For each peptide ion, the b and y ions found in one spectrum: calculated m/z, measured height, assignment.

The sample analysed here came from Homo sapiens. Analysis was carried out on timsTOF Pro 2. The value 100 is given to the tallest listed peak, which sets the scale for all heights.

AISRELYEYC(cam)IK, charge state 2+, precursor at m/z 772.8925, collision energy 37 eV
  420.228 | 56 y3
  583.291 | 46 y4
  875.397 | 100 y6
  962.494 | 53 b8
  1117.523 | 61 y8
  1125.557 | 53 b9
  1285.588 | 69 b10
  1398.672 | 35 b11

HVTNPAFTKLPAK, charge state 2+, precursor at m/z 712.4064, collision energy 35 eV
  237.135 | 85 b2
  315.203 | 50 y3
  338.182 | 79 b3
  428.287 | 50 y4
  452.225 | 100 b4
  549.278 | 39 b5
  556.382 | 69 y5
  767.383 | 50 b7
  875.535 | 59 y8
  972.588 | 58 y9
  1086.631 | 50 y10
  1109.610 | 32 b10
  1187.678 | 73 y11
  1286.747 | 7 y12

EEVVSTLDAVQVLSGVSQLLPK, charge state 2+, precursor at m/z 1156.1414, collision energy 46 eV
  244.166 | 68 y2
  357.250 | 58 y3
  358.161 | 49 b3
  457.229 | 47 b4
  470.334 | 55 y4
  544.261 | 37 b5
  598.392 | 33 y5
  645.309 | 49 b6
  685.424 | 11 y6
  758.393 | 58 b7
  784.493 | 34 y7
  841.514 | 47 y8
  873.420 | 65 b8
  928.546 | 53 y9
  944.457 | 25 b9
  1041.630 | 33 y10
  1043.526 | 22 b10
  1140.699 | 47 y11
  1171.584 | 13 b11
  1268.757 | 29 y12
  1270.652 | 43 b12
  1367.826 | 100 y13
  1383.737 | 12 b13
  1470.769 | 24 b14
  1553.890 | 28 y15
  1626.859 | 53 b16

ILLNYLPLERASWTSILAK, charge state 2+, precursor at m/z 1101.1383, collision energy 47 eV
  331.234 | 100 y3
  454.302 | 54 b4
  617.366 | 100 b5
  632.398 | 89 y6
  730.450 | 68 b6
  827.503 | 59 b7
  940.587 | 56 b8
  1383.799 | 56 b12
  1471.827 | 84 y13

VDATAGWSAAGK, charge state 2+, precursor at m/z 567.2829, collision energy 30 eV
  286.140 | 48 b3
  676.341 | 77 y7
  747.378 | 61 y8
  848.426 | 44 y9
  859.394 | 56 b9
  919.463 | 44 y10
  930.432 | 34 b10
  987.453 | 60 b11
  1034.490 | 100 y11

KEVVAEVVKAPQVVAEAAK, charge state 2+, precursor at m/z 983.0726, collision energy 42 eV
  527.319 | 41 b5
  656.361 | 45 b6
  755.430 | 57 b7
  854.498 | 56 b8
  912.515 | 100 y9
  982.593 | 37 b9
  983.552 | 42 y10
  1053.630 | 64 b10
  1111.647 | 8 y11
  1210.715 | 48 y12
  1509.864 | 34 y15

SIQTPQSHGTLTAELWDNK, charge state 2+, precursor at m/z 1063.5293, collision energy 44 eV
  430.230 | 67 b4
  562.262 | 80 y4
  879.432 | 80 b8
  1150.585 | 100 b11
  1322.670 | 30 b13
  1471.718 | 54 y13

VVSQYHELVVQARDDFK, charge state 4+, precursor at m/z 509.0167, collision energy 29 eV
  294.181 | 35 y2
  440.220 | 25 y7^2
  478.745 | 29 b8^2
  489.754 | 29 y8^2
  524.235 | 29 y4
  528.280 | 27 b9^2
  539.288 | 35 y9^2
  577.298 | 37 b5
  595.830 | 22 y10^2
  660.351 | 59 y11^2
  680.336 | 21 y5
  714.357 | 36 b6
  728.881 | 100 y12^2
  751.373 | 16 y6
  810.412 | 26 y13^2
  870.439 | 8 b15^2
  874.442 | 30 y14^2
  879.432 | 40 y7
  917.958 | 30 y15^2
  956.484 | 14 b8
  978.500 | 41 y8
  1077.569 | 23 y9
  1154.620 | 6 b10
  1190.653 | 15 y10
  1319.695 | 13 y11